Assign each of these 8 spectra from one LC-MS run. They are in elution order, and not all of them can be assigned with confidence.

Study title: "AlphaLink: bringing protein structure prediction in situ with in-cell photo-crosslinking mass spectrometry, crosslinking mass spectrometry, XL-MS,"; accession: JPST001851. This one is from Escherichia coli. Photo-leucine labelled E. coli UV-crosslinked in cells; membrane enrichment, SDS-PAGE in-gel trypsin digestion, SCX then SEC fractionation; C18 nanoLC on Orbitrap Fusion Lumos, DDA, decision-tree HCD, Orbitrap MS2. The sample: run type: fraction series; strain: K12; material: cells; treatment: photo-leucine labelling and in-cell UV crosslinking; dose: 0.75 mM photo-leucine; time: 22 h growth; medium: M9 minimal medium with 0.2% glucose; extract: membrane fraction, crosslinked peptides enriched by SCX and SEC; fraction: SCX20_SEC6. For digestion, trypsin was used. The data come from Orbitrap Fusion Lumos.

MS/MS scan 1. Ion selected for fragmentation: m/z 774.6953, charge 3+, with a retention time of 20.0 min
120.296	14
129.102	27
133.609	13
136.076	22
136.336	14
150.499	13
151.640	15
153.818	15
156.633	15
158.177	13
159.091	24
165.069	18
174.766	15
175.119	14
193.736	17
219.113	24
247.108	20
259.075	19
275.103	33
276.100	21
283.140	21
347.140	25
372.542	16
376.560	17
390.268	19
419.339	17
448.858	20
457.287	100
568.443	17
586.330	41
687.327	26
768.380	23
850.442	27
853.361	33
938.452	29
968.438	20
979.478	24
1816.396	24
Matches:
1. M(ox)QATATTLDHEQEYTPINSR	90%
Chemical formula: C96H152N28O37S; Theoretical neutral mass: 2321.0594 Da; Explained intensity: 28%; Protein's organism: Escherichia coli
What each peak is:
120.296	14 "?"
129.102	27 "?"
133.609	13 "?"
136.076	22 "immonium Y"
136.336	14 "?"
150.499	13 "?"
151.640	15 "?"
153.818	15 "?"
156.633	15 "?"
158.177	13 "?"
159.091	24 "?"
165.069	18 "?"
174.766	15 "?"
175.119	14 "y1"
193.736	17 "?"
219.113	24 "?"
247.108	20 "?"
259.075	19 "b2-NH3"
275.103	33 "?"
276.100	21 "b2"
283.140	21 "b3-CH4SO"
347.140	25 "b3"
372.542	16 "?"
376.560	17 "?"
390.268	19 "?"
419.339	17 "?"
448.858	20 "?"
457.287	100 "?"
568.443	17 "?"
586.330	41 "y5"
687.327	26 "y11++"
768.380	23 "?"
850.442	27 "y7"
853.361	33 "?"
938.452	29 "?"
968.438	20 "?"
979.478	24 "y8"
1816.396	24 "?"

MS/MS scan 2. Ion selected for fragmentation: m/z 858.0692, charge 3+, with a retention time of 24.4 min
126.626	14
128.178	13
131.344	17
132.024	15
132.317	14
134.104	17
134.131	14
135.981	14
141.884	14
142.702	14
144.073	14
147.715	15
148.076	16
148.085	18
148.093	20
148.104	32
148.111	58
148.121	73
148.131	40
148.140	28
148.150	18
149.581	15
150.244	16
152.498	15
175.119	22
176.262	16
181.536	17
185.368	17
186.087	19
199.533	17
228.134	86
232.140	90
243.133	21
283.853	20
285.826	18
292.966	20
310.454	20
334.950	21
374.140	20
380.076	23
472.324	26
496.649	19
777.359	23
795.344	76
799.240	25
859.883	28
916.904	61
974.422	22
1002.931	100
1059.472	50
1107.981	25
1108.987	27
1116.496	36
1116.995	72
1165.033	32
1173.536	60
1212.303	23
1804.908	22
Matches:
1. AGVLNLGDKDLSRDDYSYNEDGR	90%
Chemical formula: C107H166N32O42; Theoretical neutral mass: 2571.1837 Da; Explained intensity: 38%; Protein's organism: Escherichia coli
What each peak is:
126.626	14 "?"
128.178	13 "?"
131.344	17 "?"
132.024	15 "?"
132.317	14 "?"
134.104	17 "?"
134.131	14 "?"
135.981	14 "?"
141.884	14 "?"
142.702	14 "?"
144.073	14 "?"
147.715	15 "?"
148.076	16 "?"
148.085	18 "?"
148.093	20 "?"
148.104	32 "?"
148.111	58 "?"
148.121	73 "?"
148.131	40 "?"
148.140	28 "?"
148.150	18 "?"
149.581	15 "?"
150.244	16 "?"
152.498	15 "?"
175.119	22 "y1"
176.262	16 "?"
181.536	17 "?"
185.368	17 "?"
186.087	19 "?"
199.533	17 "?"
228.134	86 "b3"
232.140	90 "y2"
243.133	21 "?"
283.853	20 "?"
285.826	18 "?"
292.966	20 "?"
310.454	20 "?"
334.950	21 "?"
374.140	20 "?"
380.076	23 "?"
472.324	26 "?"
496.649	19 "?"
777.359	23 "?"
795.344	76 "y13++"
799.240	25 "?"
859.883	28 "?"
916.904	61 "y15++"
974.422	22 "y16++"
1002.931	100 "y17++"
1059.472	50 "y18++"
1107.981	25 "y19-NH3++"
1108.987	27 "?"
1116.496	36 "y19++"
1116.995	72 "y19++ 13C"
1165.033	32 "?"
1173.536	60 "?"
1212.303	23 "?"
1804.908	22 "?"

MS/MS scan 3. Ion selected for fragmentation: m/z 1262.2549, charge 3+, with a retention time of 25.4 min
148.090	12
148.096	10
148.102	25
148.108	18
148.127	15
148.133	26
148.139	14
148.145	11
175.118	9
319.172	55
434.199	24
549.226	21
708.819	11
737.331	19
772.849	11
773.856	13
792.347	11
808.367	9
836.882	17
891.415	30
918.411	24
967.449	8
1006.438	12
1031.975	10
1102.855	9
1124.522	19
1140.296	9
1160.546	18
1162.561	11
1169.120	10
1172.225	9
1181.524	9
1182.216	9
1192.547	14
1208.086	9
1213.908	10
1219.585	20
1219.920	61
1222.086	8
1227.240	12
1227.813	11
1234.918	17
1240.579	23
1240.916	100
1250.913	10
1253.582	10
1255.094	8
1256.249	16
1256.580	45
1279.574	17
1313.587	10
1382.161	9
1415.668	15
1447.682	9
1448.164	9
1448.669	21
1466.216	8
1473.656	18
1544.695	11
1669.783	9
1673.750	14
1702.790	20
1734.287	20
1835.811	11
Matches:
1. LEGDLM(ox)RTEVAGM(ox)SVTAGVYGAAGHSSVDVKDDDGSR	90%
Chemical formula: C154H250N46O61S2; Theoretical neutral mass: 3783.7316 Da; Explained intensity: 48%; Protein's organism: Escherichia coli
What each peak is:
148.090	12 "?"
148.096	10 "?"
148.102	25 "?"
148.108	18 "?"
148.127	15 "?"
148.133	26 "?"
148.139	14 "?"
148.145	11 "?"
175.118	9 "y1"
319.172	55 "y3"
434.199	24 "y4"
549.226	21 "y5"
708.819	11 "y13++"
737.331	19 "y14++"
772.849	11 "y15++"
773.856	13 "?"
792.347	11 "y7"
808.367	9 "y16++"
836.882	17 "y17++"
891.415	30 "y8"
918.411	24 "y18++"
967.449	8 "?"
1006.438	12 "y9"
1031.975	10 "y21++"
1102.855	9 "?"
1124.522	19 "?"
1140.296	9 "?"
1160.546	18 "?"
1162.561	11 "?"
1169.120	10 "?"
1172.225	9 "?"
1181.524	9 "?"
1182.216	9 "?"
1192.547	14 "y11"
1208.086	9 "?"
1213.908	10 "?"
1219.585	20 "?"
1219.920	61 "?"
1222.086	8 "?"
1227.240	12 "?"
1227.813	11 "?"
1234.918	17 "?"
1240.579	23 "?"
1240.916	100 "parent-CH4SO+++"
1250.913	10 "?"
1253.582	10 "b25++"
1255.094	8 "?"
1256.249	16 "parent-H2O+++"
1256.580	45 "parent-NH3+++"
1279.574	17 "y12"
1313.587	10 "?"
1382.161	9 "?"
1415.668	15 "?"
1447.682	9 "?"
1448.164	9 "?"
1448.669	21 "?"
1466.216	8 "?"
1473.656	18 "y14"
1544.695	11 "y15"
1669.783	9 "?"
1673.750	14 "?"
1702.790	20 "?"
1734.287	20 "y34-H2O++"
1835.811	11 "y18"

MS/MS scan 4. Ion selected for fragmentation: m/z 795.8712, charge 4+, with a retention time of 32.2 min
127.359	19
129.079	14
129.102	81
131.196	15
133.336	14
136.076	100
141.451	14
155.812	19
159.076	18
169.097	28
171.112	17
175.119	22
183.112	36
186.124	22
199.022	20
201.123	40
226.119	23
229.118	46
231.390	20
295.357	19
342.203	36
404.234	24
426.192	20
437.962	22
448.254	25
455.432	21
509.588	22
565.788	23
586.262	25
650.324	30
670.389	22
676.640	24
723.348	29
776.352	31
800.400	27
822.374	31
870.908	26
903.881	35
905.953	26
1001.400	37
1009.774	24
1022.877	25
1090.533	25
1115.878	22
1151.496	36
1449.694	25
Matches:
1. LDLYGKVDGLHYFSDNKDVDGDQTYM(ox)R	60%
What each peak is:
127.359	19 "?"
129.079	14 "?"
129.102	81 "?"
131.196	15 "?"
133.336	14 "?"
136.076	100 "immonium Y"
141.451	14 "?"
155.812	19 "?"
159.076	18 "?"
169.097	28 "?"
171.112	17 "?"
175.119	22 "y1"
183.112	36 "?"
186.124	22 "?"
199.022	20 "?"
201.123	40 "a2"
226.119	23 "?"
229.118	46 "b2"
231.390	20 "?"
295.357	19 "?"
342.203	36 "b3"
404.234	24 "?"
426.192	20 "?"
437.962	22 "?"
448.254	25 "internal YGKV"
455.432	21 "?"
509.588	22 "?"
565.788	23 "?"
586.262	25 "y4"
650.324	30 "y5-CH4SO"
670.389	22 "?"
676.640	24 "?"
723.348	29 "?"
776.352	31 "?"
800.400	27 "?"
822.374	31 "y7-CH4SO"
870.908	26 "?"
903.881	35 "y15++"
905.953	26 "?"
1001.400	37 "y8"
1009.774	24 "?"
1022.877	25 "?"
1090.533	25 "b19++"
1115.878	22 "?"
1151.496	36 "y10-CH4SO"
1449.694	25 "?"

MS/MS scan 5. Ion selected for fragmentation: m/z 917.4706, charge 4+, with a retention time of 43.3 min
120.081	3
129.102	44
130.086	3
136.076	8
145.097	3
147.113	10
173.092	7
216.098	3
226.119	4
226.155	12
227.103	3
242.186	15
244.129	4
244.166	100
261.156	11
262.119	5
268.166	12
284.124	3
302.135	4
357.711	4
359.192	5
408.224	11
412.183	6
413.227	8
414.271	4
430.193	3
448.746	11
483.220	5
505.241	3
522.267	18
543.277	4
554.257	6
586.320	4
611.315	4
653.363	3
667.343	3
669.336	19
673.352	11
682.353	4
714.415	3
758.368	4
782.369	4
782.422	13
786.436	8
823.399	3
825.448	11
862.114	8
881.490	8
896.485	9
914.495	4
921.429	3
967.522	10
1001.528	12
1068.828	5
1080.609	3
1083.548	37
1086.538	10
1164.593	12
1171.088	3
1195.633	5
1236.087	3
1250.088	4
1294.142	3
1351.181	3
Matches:
1. KIMQAANISQPDANQLLAASRGEFVAGISDPNDPK	55%
2. DGQYVGSLTRDNLNAGELVRMMVGRPLSDLFNK with an M+1 precursor	15%
What each peak is for the leading candidate:
120.081	3 "immonium F"
129.102	44 "y1-H2O"
130.086	3 "y1-NH3"
136.076	8 "?"
145.097	3 "?"
147.113	10 "y1"
173.092	7 "?"
216.098	3 "?"
226.119	4 "?"
226.155	12 "y2-H2O"
227.103	3 "?"
242.186	15 "b2"
244.129	4 "?"
244.166	100 "y2"
261.156	11 "?"
262.119	5 "?"
268.166	12 "?"
284.124	3 "internal PDA"
302.135	4 "?"
357.711	4 "?"
359.192	5 "y3"
408.224	11 "?"
412.183	6 "internal QPDA"
413.227	8 "?"
414.271	4 "?"
430.193	3 "?"
448.746	11 "?"
483.220	5 "?"
505.241	3 "?"
522.267	18 "?"
543.277	4 "?"
554.257	6 "?"
586.320	4 "?"
611.315	4 "?"
653.363	3 "?"
667.343	3 "?"
669.336	19 "?"
673.352	11 "?"
682.353	4 "?"
714.415	3 "?"
758.368	4 "?"
782.369	4 "?"
782.422	13 "?"
786.436	8 "?"
823.399	3 "?"
825.448	11 "?"
862.114	8 "?"
881.490	8 "?"
896.485	9 "?"
914.495	4 "?"
921.429	3 "?"
967.522	10 "?"
1001.528	12 "?"
1068.828	5 "?"
1080.609	3 "?"
1083.548	37 "?"
1086.538	10 "?"
1164.593	12 "?"
1171.088	3 "?"
1195.633	5 "b23-H2O++"
1236.087	3 "?"
1250.088	4 "?"
1294.142	3 "?"
1351.181	3 "?"

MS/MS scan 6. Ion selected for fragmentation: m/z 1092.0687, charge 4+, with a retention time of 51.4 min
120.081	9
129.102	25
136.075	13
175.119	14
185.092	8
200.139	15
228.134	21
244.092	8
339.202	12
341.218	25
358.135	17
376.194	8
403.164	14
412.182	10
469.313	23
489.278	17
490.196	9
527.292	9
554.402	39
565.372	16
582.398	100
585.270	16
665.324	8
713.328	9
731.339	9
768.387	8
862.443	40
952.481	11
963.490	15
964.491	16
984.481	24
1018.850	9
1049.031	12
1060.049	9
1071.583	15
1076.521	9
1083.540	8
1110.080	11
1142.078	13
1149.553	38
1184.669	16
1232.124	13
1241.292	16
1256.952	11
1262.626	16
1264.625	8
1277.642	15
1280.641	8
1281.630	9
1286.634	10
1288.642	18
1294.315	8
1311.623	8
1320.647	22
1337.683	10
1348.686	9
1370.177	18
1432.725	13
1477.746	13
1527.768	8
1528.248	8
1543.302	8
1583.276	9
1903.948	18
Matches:
1. KLNLIPSM(ox)ASIQTTLVNNEVSKPLFDM(ox)AKGETPFEINSR	90%
Chemical formula: C191H314N50O62S2; Theoretical neutral mass: 4364.2396 Da; Explained intensity: 56%; Protein's organism: Escherichia coli
What each peak is:
120.081	9 "immonium F"
129.102	25 "?"
136.075	13 "?"
175.119	14 "y1"
185.092	8 "?"
200.139	15 "?"
228.134	21 "?"
244.092	8 "?"
339.202	12 "b3-NH3"
341.218	25 "internal LNL"
358.135	17 "internal NNE"
376.194	8 "y3"
403.164	14 "internal PSM(ox)A"
412.182	10 "?"
469.313	23 "b4"
489.278	17 "y4"
490.196	9 "internal PSM(ox)AS"
527.292	9 "b10-H2O++"
554.402	39 "a5"
565.372	16 "b5-NH3"
582.398	100 "b5"
585.270	16 "?"
665.324	8 "?"
713.328	9 "?"
731.339	9 "?"
768.387	8 "?"
862.443	40 "y7"
952.481	11 "y17-CH4SO++"
963.490	15 "y8"
964.491	16 "y8 13C"
984.481	24 "y17++"
1018.850	9 "?"
1049.031	12 "?"
1060.049	9 "y38++++"
1071.583	15 "b10"
1076.521	9 "?"
1083.540	8 "y19-NH3++"
1110.080	11 "?"
1142.078	13 "?"
1149.553	38 "y10"
1184.669	16 "b11"
1232.124	13 "?"
1241.292	16 "?"
1256.952	11 "?"
1262.626	16 "?"
1264.625	8 "?"
1277.642	15 "y11"
1280.641	8 "?"
1281.630	9 "?"
1286.634	10 "?"
1288.642	18 "?"
1294.315	8 "?"
1311.623	8 "y23-NH3++"
1320.647	22 "?"
1337.683	10 "?"
1348.686	9 "y12"
1370.177	18 "?"
1432.725	13 "?"
1477.746	13 "?"
1527.768	8 "?"
1528.248	8 "?"
1543.302	8 "?"
1583.276	9 "?"
1903.948	18 "y17-CH4SO"

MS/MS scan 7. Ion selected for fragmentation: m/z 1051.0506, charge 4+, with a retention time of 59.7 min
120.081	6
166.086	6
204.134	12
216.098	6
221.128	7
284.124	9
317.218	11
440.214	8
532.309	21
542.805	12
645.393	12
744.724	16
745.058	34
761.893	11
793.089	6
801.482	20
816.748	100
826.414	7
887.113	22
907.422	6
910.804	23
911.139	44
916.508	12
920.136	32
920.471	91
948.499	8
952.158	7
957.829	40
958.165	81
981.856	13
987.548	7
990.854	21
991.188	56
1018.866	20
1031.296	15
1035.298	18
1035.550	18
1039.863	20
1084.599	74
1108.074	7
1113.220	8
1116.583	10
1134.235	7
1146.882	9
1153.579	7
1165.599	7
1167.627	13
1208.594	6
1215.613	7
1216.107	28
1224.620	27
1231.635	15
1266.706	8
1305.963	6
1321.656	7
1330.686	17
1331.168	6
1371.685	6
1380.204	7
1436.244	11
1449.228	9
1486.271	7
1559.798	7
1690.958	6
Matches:
1. TFNEFFVRPLRDEVRPIDTDPNVLVM(ox)PADGVISQLGK	90%
Chemical formula: C188H298N50O57S; Theoretical neutral mass: 4200.1678 Da; Explained intensity: 74%; Protein's organism: Escherichia coli
What each peak is:
120.081	6 "immonium F"
166.086	6 "?"
204.134	12 "y2"
216.098	6 "internal SQ"
221.128	7 "a2"
284.124	9 "internal PAD"
317.218	11 "y3"
440.214	8 "internal PADGV"
532.309	21 "y5"
542.805	12 "y11++"
645.393	12 "y6"
744.724	16 "b18+++"
745.058	34 "b18+++ 13C"
761.893	11 "b12++"
793.089	6 "?"
801.482	20 "y8"
816.748	100 "b20+++"
826.414	7 "b13++"
887.113	22 "b22+++"
907.422	6 "?"
910.804	23 "?"
911.139	44 "?"
916.508	12 "y9"
920.136	32 "b23+++"
920.471	91 "b23+++ 13C"
948.499	8 "?"
952.158	7 "?"
957.829	40 "b24+++"
958.165	81 "b24+++ 13C"
981.856	13 "?"
987.548	7 "y10"
990.854	21 "b25+++"
991.188	56 "b25+++ 13C"
1018.866	20 "?"
1031.296	15 "?"
1035.298	18 "?"
1035.550	18 "?"
1039.863	20 "b26+++"
1084.599	74 "y11"
1108.074	7 "b18-NH3++"
1113.220	8 "?"
1116.583	10 "b18++"
1134.235	7 "b29+++"
1146.882	9 "?"
1153.579	7 "?"
1165.599	7 "?"
1167.627	13 "?"
1208.594	6 "?"
1215.613	7 "b20-H2O++"
1216.107	28 "b20-NH3++"
1224.620	27 "b20++"
1231.635	15 "y12"
1266.706	8 "y13-CH4SO"
1305.963	6 "?"
1321.656	7 "b22-NH3++"
1330.686	17 "?"
1331.168	6 "?"
1371.685	6 "?"
1380.204	7 "?"
1436.244	11 "b24++"
1449.228	9 "?"
1486.271	7 "?"
1559.798	7 "?"
1690.958	6 "?"

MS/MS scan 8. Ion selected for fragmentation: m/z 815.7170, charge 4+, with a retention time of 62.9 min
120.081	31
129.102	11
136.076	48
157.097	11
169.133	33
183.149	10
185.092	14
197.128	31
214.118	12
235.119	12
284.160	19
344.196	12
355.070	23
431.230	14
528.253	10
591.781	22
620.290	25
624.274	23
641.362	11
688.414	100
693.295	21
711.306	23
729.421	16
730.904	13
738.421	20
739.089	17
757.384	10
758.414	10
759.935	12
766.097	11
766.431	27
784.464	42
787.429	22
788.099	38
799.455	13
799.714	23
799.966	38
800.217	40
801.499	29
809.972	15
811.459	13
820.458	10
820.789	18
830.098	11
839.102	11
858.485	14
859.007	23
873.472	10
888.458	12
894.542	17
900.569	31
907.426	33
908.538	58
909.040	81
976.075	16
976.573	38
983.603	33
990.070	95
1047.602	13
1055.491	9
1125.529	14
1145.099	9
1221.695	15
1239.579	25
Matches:
1. SERIEIPVLPLRDVVVYPHM(ox)VIPLFVGR	90%
Chemical formula: C152H247N39O38S; Theoretical neutral mass: 3258.8315 Da; Explained intensity: 52%; Protein's organism: Escherichia coli
What each peak is:
120.081	31 "immonium F"
129.102	11 "?"
136.076	48 "immonium Y"
157.097	11 "?"
169.133	33 "?"
183.149	10 "?"
185.092	14 "?"
197.128	31 "?"
214.118	12 "?"
235.119	12 "?"
284.160	19 "?"
344.196	12 "?"
355.070	23 "?"
431.230	14 "?"
528.253	10 "?"
591.781	22 "?"
620.290	25 "?"
624.274	23 "?"
641.362	11 "y11++"
688.414	100 "y6"
693.295	21 "?"
711.306	23 "?"
729.421	16 "?"
730.904	13 "?"
738.421	20 "b19+++"
739.089	17 "?"
757.384	10 "?"
758.414	10 "?"
759.935	12 "b13++"
766.097	11 "?"
766.431	27 "?"
784.464	42 "y7-NH3"
787.429	22 "b20+++"
788.099	38 "?"
799.455	13 "?"
799.714	23 "parent-CH4SO++++"
799.966	38 "parent-CH4SO++++ 13C"
800.217	40 "parent-CH4SO++++ 13C2"
801.499	29 "y7"
809.972	15 "?"
811.459	13 "parent-NH3++++"
820.458	10 "b21+++"
820.789	18 "b21+++ 13C"
830.098	11 "?"
839.102	11 "?"
858.485	14 "?"
859.007	23 "b15++"
873.472	10 "?"
888.458	12 "?"
894.542	17 "?"
900.569	31 "y8"
907.426	33 "?"
908.538	58 "b16++"
909.040	81 "b16++ 13C"
976.075	16 "?"
976.573	38 "?"
983.603	33 "y9-CH4SO"
990.070	95 "b17++"
1047.602	13 "y9"
1055.491	9 "?"
1125.529	14 "?"
1145.099	9 "?"
1221.695	15 "?"
1239.579	25 "?"